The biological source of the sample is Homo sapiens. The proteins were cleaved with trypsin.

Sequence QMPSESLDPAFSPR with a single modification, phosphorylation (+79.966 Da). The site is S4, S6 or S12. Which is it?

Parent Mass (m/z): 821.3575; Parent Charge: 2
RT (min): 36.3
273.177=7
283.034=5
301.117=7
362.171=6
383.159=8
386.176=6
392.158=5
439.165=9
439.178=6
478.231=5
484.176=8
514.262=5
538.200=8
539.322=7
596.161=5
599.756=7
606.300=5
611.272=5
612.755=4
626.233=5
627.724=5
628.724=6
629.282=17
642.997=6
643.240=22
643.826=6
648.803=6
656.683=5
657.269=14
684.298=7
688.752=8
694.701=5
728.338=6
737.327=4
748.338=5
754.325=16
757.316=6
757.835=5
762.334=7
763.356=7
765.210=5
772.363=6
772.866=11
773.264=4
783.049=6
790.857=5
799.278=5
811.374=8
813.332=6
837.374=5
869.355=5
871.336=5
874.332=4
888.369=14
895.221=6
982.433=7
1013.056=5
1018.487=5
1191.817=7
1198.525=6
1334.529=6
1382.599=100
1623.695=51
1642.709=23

y_5 at 657.269, y_6 at 754.325 and b_8 at 888.369 will fit S12 but will not fit S6. Agreement with y_5 at 657.269, y_6 at 754.325 and b_8 at 888.369 is found for S12 but not for S4. S12 bears the modification, and the peptide is QMPSESLDPAFS[Phospho]PR.

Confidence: almost certain
Fragment annotation:
439.165	y_3
599.756	y_10^2
643.240	b_6-NH3
657.269	y_5
754.325	y_6
757.316	y_13^2
772.363	parent-H3PO4^2
772.866	parent-H3PO4^2+i
869.355	y_7
871.336	b_8-NH3
888.369	b_8
982.433	y_8
1198.525	y_10
1382.599	y_12